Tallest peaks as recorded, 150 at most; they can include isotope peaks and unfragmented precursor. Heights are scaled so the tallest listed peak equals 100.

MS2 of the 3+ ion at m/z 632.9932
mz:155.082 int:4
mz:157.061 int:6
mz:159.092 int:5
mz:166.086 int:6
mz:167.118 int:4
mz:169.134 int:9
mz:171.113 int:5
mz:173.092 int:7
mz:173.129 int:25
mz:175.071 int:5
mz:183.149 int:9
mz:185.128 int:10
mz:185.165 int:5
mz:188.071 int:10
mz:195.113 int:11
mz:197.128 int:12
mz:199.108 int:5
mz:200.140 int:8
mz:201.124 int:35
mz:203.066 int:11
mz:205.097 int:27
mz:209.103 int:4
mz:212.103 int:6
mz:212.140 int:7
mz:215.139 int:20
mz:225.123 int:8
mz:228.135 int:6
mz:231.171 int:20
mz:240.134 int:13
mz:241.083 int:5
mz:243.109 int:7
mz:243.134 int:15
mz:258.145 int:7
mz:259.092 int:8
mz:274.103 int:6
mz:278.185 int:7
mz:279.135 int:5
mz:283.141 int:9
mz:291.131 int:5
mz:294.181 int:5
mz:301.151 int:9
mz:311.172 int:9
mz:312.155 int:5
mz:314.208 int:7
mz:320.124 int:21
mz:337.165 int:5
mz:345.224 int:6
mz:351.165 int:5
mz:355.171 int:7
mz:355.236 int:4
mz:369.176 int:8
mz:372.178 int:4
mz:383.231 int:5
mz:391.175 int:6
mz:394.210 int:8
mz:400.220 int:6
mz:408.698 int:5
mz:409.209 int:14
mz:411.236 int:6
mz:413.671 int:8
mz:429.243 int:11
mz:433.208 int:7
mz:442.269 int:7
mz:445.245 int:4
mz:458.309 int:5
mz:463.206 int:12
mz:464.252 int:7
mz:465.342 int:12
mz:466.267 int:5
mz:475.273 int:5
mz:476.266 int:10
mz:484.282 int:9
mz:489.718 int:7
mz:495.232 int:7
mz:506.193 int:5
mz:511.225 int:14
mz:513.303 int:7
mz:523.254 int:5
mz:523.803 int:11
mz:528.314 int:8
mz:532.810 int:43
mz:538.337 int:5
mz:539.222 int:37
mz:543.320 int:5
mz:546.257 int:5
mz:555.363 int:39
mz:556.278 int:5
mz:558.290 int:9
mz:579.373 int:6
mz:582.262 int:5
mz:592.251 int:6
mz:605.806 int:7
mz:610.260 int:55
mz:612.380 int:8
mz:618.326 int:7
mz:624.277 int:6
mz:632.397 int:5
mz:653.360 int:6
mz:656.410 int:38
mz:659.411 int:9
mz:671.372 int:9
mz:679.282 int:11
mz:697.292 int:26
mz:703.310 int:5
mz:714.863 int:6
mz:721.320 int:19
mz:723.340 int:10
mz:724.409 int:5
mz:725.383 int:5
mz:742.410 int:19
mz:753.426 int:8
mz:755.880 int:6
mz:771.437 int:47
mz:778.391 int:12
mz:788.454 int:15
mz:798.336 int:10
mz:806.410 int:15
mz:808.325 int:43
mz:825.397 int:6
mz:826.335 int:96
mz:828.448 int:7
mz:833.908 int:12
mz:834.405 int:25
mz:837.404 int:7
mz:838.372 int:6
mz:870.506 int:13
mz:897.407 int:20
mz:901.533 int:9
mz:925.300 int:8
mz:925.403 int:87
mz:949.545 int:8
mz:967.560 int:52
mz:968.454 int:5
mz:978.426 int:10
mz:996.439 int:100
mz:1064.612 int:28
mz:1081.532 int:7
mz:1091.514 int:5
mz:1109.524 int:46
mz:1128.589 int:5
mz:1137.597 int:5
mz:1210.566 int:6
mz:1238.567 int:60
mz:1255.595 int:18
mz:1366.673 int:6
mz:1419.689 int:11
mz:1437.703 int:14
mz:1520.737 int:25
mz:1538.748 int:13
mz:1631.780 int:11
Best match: SDAQHASEVALEKATQVL
Conf.: 99%
Modified residues: none
Precursor mass error: -0.6 ppm
Cleavages seen: 14 of 17
Source protein: Peptidase_M16 domain-containing protein (ucr-2.1, G5EDD1)
Location: 357-374
Taxon: Caenorhabditis elegans
Residues the ladder does not order: S1-D2, Q4-H5, V17-L18
Explained peaks: internal-AT-H2O 155.082, internal-VA 171.113, internal-AT 173.092, a2+ 175.071, internal-AL 185.128, internal-KA 200.140, b2+ 203.066, internal-HA 209.103, internal-LE-CO 215.139, internal-LE-H2O 225.123, internal-QV 228.135, y2+ 231.171, internal-EK-H2O 240.134, internal-LE 243.134, internal-EK 258.145, b3+ 274.103, internal-ATQ-H2O 283.141, internal-ATQ 301.151, internal-AQH 337.165, internal-ATQV 400.220, b8++ 413.671, internal-KATQ 429.243, y4-H2O+ 442.269, b9++ 463.206, b10-H2O++ 489.718, a5+ 511.225, y5-H2O+ 513.303, b5+ 539.222, b11-H2O++ 546.257, a6+ 582.262, b6-H2O+ 592.251, b6+ 610.260, y6+ 659.411, y13-NH3++ 671.372, b7-H2O+ 679.282, b7+ 697.292, y7+ 788.454, a8+ 798.336, b8-H2O+ 808.325, b16-NH3++ 825.397, b8+ 826.335, b16++ 833.908, a9+ 897.407, y8+ 901.533, b9+ 925.403, b10-H2O+ 978.426, b10+ 996.439, a11+ 1081.532, b11-H2O+ 1091.514, b11+ 1109.524, a12+ 1210.566, b12+ 1238.567, b13+ 1366.673, b14-H2O+ 1419.689, b14+ 1437.703, b15-H2O+ 1520.737, b15+ 1538.748

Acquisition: The sample comes from Caenorhabditis elegans. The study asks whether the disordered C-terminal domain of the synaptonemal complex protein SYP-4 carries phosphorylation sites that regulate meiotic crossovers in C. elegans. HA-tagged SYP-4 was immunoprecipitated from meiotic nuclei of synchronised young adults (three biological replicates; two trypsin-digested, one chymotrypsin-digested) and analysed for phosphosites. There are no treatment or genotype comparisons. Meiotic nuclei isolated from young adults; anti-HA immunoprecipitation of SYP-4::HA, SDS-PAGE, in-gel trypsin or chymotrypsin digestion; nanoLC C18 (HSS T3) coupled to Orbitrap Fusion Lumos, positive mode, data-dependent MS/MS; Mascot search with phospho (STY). Experimental condition: strain: syp-4::ha(ie29); gfp::cosa-1(meIs8); genotype: HA-tagged SYP-4, GFP-tagged COSA-1; material: meiotic nuclei from germline; time: young adult (48 hours after L1); medium: peptone-enriched nematode growth medium with E. coli OP50; treatment: bait: anti-HA antibody (SYP-4::HA); extract: anti-HA immunoprecipitation, in-gel digestion. Protease: chymotrypsin.